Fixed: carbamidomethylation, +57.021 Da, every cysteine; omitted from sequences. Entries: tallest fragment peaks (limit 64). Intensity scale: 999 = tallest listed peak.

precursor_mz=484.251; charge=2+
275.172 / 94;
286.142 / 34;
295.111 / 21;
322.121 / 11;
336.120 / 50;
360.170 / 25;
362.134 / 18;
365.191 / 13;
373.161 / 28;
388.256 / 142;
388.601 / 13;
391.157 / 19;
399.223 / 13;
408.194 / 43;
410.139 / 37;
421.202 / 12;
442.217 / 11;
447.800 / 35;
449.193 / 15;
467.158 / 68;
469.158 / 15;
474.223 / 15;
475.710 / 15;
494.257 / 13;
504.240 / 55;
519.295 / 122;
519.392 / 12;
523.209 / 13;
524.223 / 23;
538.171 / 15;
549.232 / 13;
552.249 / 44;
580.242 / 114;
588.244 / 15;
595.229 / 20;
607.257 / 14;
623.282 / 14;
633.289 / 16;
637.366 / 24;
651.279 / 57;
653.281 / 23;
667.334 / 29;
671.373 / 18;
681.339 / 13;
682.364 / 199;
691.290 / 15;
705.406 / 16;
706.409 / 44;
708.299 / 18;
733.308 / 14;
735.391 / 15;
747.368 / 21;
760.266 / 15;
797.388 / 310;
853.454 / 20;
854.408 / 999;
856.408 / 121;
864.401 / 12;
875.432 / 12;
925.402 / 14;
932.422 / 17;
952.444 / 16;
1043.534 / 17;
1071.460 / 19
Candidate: IGDYMLAGK [0.99]
Mods: none | Formula: C43H70N10O13S | Explained intensity: 68% | Backbone bonds with an ion: 6 of 8 | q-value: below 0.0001 | From protein: Translation initiation factor IF-2 (infB, A5FJF9) | Protein positions: 659-667 | Species: Flavobacterium johnsoniae | Neutral mass: 966.487 Da | Stretches of unproven order: A7-K9
Peaks accounted for:
275.172 / 94 [y3];
286.142 / 34 [b3];
295.111 / 21 [internal-YM];
322.121 / 11 [?];
336.120 / 50 [internal-GDY];
360.170 / 25 [?];
362.134 / 18 [?];
365.191 / 13 [?];
373.161 / 28 [?];
388.256 / 142 [y4];
388.601 / 13 [?];
391.157 / 19 [?];
399.223 / 13 [?];
408.194 / 43 [internal-YML];
410.139 / 37 [internal-DYM];
421.202 / 12 [?];
442.217 / 11 [?];
447.800 / 35 [?];
449.193 / 15 [?];
467.158 / 68 [internal-GDYM];
469.158 / 15 [?];
474.223 / 15 [?];
475.710 / 15 [?];
494.257 / 13 [?];
504.240 / 55 [?];
519.295 / 122 [y5];
519.392 / 12 [?];
523.209 / 13 [?];
524.223 / 23 [?];
538.171 / 15 [?];
549.232 / 13 [?];
552.249 / 44 [a5];
580.242 / 114 [b5];
588.244 / 15 [?];
595.229 / 20 [?];
607.257 / 14 [?];
623.282 / 14 [?];
633.289 / 16 [?];
637.366 / 24 [?];
651.279 / 57 [?];
653.281 / 23 [?];
667.334 / 29 [?];
671.373 / 18 [?];
681.339 / 13 [?];
682.364 / 199 [y6];
691.290 / 15 [?];
705.406 / 16 [?];
706.409 / 44 [?];
708.299 / 18 [?];
733.308 / 14 [?];
735.391 / 15 [?];
747.368 / 21 [?];
760.266 / 15 [?];
797.388 / 310 [y7];
853.454 / 20 [?];
854.408 / 999 [y8];
856.408 / 121 [?];
864.401 / 12 [?];
875.432 / 12 [?];
925.402 / 14 [?];
932.422 / 17 [?];
952.444 / 16 [?];
1043.534 / 17 [?];
1071.460 / 19 [?]

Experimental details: Sample species: Flavobacterium johnsoniae. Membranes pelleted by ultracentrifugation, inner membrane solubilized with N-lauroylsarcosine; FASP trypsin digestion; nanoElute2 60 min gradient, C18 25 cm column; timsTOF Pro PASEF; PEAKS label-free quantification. Protease for the digest: trypsin. Data were collected on timsTOF Pro.